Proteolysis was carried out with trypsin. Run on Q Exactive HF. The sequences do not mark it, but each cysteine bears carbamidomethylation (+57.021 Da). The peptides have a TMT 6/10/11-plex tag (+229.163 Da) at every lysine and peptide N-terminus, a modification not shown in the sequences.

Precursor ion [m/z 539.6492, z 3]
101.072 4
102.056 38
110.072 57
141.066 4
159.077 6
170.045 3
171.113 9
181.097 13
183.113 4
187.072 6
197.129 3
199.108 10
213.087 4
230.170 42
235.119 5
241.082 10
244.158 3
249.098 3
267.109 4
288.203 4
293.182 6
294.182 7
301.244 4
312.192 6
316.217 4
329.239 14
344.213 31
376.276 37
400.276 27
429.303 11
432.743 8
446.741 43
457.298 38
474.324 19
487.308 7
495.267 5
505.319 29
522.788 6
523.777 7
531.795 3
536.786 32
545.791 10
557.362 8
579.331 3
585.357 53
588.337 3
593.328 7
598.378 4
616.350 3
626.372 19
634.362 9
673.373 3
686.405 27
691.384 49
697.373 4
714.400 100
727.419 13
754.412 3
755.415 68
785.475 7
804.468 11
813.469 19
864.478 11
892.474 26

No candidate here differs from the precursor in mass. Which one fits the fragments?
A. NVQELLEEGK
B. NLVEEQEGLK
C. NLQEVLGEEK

C, NLQEVLGEEK. Matching the b and y ions to the spectrum gives 5 for A, 3 for B and 10 for C.

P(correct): 0.99
Interpreted peaks: imm(Q) at 101.072, imm(E) at 102.056, GE-CO internal at 159.077, LG internal at 171.113, GE internal at 187.072, intact tag at 230.170, y2-H2O 2+ at 244.158, a1 at 316.217, b1 at 344.213, y1 at 376.276, a2 at 429.303, b2 at 457.298, y2-H2O at 487.308, y2 at 505.319, a3 at 557.362, b3 at 585.357, y3-H2O at 616.350, y3 at 634.362, y4-H2O at 673.373, a4 at 686.405, y4 at 691.384, b4-NH3 at 697.373, b4 at 714.400, a5 at 785.475, y5 at 804.468, b5 at 813.469